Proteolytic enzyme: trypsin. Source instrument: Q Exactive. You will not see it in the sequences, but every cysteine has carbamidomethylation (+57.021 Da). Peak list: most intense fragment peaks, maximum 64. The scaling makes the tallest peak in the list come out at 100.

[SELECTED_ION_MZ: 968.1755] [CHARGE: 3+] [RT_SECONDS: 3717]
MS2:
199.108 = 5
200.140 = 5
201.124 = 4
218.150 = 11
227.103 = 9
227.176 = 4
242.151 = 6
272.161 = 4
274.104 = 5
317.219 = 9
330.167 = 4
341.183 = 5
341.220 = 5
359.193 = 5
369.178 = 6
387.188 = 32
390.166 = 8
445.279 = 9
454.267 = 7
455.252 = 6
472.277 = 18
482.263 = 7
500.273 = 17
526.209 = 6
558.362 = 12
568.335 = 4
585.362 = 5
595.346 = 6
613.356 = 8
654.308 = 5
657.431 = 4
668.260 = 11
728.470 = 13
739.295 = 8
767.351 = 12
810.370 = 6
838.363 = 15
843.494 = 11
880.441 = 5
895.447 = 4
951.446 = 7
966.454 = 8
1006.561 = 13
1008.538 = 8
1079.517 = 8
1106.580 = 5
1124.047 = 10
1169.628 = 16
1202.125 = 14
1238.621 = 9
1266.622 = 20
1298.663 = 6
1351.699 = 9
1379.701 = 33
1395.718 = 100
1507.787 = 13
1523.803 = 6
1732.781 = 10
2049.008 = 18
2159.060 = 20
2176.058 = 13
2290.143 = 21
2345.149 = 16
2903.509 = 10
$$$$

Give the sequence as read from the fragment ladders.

The precursor at m/z 968.1755, charge 3+, has a neutral mass of 2901.505 Da.

y fragments, read from the C-terminus, starting with one water and one proton (19.018):
y2 218.150: +199.132 = a mass that would fit A + K
y3 317.219: +99.069 = V
y4 445.279: +128.060 = Q
y5 558.362: +113.083 = L/I
y6 657.431: +99.069 = V
y7 728.470: +71.039 = A
y8 843.494: +115.024 = D
y9 1006.561: +163.067 = Y
y10 1169.628: +163.067 = Y
y11 1298.663: +129.035 = E
y12 1395.718: +97.055 = P
y13 1523.803: +128.085 = K
y(n) 2049.008: +525.205 = residues left unassigned
y(n) 2290.143: +241.135 = a mass that would fit L/I + Q
Going from the last y ion to the whole peptide (MH+): 612.37 = residues left unassigned

b series from the N-terminal end, starting value H+ (1.007):
b(n) 272.161: +271.154 = residues left unassigned
b(n) 387.188: +115.027 = D
b(n) 500.273: +113.085 = L/I
b(n) 613.356: +113.083 = L/I
b(n) 1106.580: +493.224 = residues left unassigned
b(n) 1266.622: +160.042 = C(+57.02)
b(n) 1379.701: +113.079 = L/I
b(n) 1507.787: +128.086 = K
b(n) 2345.149: +837.362 = residues left unassigned

Between the cleavages of b 1106.580 and y 2049.008, by the precursor mass: 252.07 = a mass that would fit D + H

From these steps alone: {271.154}DLL{241.135}{252.07}CLKPEYYDAVLQV{199.132}. Read L as L or I.

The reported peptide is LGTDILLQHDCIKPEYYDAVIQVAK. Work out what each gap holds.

LGT weighs 271.153, for the gap of 271.154.
LQ weighs 241.143, for the gap of 241.135.
HD weighs 252.086, for the gap of 252.07.
AK weighs 199.132, for the gap of 199.132.
Peptide mass: 2901.495 Da (calculated).

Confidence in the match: 99%
Fragment annotation: 218.15: y2; 317.22: y3; 445.28: y4; 558.36: y5; 657.43: y6; 728.47: y7; 843.49: y8; 1006.56: y9; 1169.63: y10; 1298.66: y11; 1395.72: y12; 1523.80: y13; 2049.01: y17; 2290.14: y19; 1202.13: y20 2+; 272.16: b3; 387.19: b4; 500.27: b5; 613.36: b6; 1106.58: b10; 1266.62: b11; 1379.70: b12; 1507.79: b13; 2345.15: b20; 200.14: y2-H2O; 201.12: y2-NH3; 2159.06: y18-H2O; 369.18: b4-H2O; 482.26: b5-H2O; 595.35: b6-H2O; 1079.52: b18-NH3 2+; 359.19: a4; 472.28: a5; 585.36: a6; 1238.62: a11; 1351.70: a12; 199.11: int. PE-CO; 227.10: int. PE; 227.18: int. IL; 242.15: int. LQ; 274.10: int. GTD; 330.17: int. TDI; 341.22: int. VIQ; 390.17: int. PEY; 526.21: int. HDCI; 668.26: int. PEYYD; 739.30: int. PEYYDA